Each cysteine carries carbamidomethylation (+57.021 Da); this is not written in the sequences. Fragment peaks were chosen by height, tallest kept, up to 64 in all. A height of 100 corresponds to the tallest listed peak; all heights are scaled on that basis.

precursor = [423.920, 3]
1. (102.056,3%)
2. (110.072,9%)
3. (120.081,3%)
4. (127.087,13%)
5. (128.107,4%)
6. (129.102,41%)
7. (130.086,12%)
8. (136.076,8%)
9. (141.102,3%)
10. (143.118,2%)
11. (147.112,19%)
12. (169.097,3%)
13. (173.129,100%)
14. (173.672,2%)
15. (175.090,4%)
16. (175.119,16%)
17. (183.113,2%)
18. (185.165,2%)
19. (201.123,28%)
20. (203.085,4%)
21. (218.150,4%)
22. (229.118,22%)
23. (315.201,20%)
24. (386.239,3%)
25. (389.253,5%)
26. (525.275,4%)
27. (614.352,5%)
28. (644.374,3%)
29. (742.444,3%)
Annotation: 102.056 [imm. E] | 129.102 [y1-H2O] | 130.086 [y1-NH3] | 141.102 [internal-AP-CO] | 147.112 [y1] | 169.097 [internal-AP] | 173.129 [a2] | 183.113 [b2-H2O] | 201.123 [b2] | 218.150 [y2] | 229.118 [internal-VE] | 315.201 [y3] | 386.239 [y4] | 614.352 [y6] | 742.444 [y7]
Candidates, best first:
1. SLVEVKEVAPAK - 99%
PTMs: none
Formula: C57H100N14O18
Explained intensity: 77%
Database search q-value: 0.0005
Measured neutral mass: 1268.738 Da

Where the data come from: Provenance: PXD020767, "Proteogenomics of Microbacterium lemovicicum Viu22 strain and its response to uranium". organism=Microbacterium sp. LEw-1055. Recorded for this sample: strain: Viu22. The proteins had been digested by trypsin. Mass spectrometer used: Q Exactive HF.